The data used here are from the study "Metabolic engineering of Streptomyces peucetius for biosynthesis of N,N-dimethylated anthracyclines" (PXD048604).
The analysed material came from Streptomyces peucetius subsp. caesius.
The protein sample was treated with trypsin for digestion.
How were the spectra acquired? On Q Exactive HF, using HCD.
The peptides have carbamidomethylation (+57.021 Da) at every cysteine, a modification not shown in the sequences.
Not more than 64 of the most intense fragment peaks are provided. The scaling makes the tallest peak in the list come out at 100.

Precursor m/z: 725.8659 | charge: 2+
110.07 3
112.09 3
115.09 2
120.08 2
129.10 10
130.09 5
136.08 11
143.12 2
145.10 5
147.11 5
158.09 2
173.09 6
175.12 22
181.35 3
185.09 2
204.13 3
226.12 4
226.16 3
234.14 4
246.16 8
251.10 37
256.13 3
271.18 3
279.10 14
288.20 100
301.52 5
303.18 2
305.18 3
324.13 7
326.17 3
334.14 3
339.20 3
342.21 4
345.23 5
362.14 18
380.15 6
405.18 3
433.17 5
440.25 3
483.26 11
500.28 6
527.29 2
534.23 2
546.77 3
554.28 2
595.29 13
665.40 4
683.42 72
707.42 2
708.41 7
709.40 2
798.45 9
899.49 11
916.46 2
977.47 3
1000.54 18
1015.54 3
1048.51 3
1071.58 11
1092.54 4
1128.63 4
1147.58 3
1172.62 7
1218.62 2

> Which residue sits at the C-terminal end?
It is arginine (R).

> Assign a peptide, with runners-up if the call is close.
DYTATTDPQLVAR, confident, 99%

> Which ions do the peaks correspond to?
y1 (175.12) | y2 (246.16) | y3 (345.23) | y6 (683.42) | y6++ (342.21) | y7 (798.45) | y8 (899.49) | y9 (1000.54) | y10 (1071.58) | y11 (1172.62) | b2 (279.10) | b3 (380.15) | y1-NH3 (158.09) | y10-H2O++ (527.29) | b3-H2O (362.14) | b4-H2O (433.17) | a2 (251.10) | TA-CO internal (145.10) | TA internal (173.09) | PQ internal (226.12) | PQL internal (339.20) | R-NH3 immonium (112.09) | Y immonium (136.08)

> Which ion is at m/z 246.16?
The peak at m/z 246.16 is the ion y2, which here means the last 2 residues (AR), charge 1+.